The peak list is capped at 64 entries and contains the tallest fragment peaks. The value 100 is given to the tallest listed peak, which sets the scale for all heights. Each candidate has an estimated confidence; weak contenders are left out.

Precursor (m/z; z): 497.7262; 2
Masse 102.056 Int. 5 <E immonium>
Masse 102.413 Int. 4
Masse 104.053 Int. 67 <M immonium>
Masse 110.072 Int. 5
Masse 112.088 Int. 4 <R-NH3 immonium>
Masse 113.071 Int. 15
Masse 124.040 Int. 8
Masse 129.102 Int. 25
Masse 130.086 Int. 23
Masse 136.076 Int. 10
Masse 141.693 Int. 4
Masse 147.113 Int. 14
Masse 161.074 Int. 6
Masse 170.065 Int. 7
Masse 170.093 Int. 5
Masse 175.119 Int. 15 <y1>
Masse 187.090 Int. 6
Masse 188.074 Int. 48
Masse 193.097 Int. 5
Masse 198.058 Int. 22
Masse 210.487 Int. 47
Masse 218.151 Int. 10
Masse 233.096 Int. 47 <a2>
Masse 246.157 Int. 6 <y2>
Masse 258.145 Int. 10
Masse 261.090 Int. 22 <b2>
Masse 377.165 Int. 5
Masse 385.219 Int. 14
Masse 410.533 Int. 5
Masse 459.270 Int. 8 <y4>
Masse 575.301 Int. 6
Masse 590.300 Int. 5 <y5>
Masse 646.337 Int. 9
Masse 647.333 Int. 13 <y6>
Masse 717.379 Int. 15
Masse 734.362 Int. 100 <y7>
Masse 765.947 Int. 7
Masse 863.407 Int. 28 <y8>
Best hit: MESGMNVAR, 0.99
Modifications: none | Elemental formula: C38H67N13O14S2 | Explained intensity: 49% | Backbone bonds with an ion: 7 of 8 | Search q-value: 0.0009 | From protein: Pyruvate kinase (pyk, P80885) | Position in protein: 24-32 | Protein's organism: Bacillus subtilis | Termini: one end was not made by the enzyme

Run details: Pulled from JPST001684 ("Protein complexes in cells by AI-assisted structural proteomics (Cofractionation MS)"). Species sampled: Bacillus subtilis subsp. subtilis str. 168. Recorded for this sample: strain: 168. Proteolytic enzyme: trypsin. Which instrument? Q Exactive.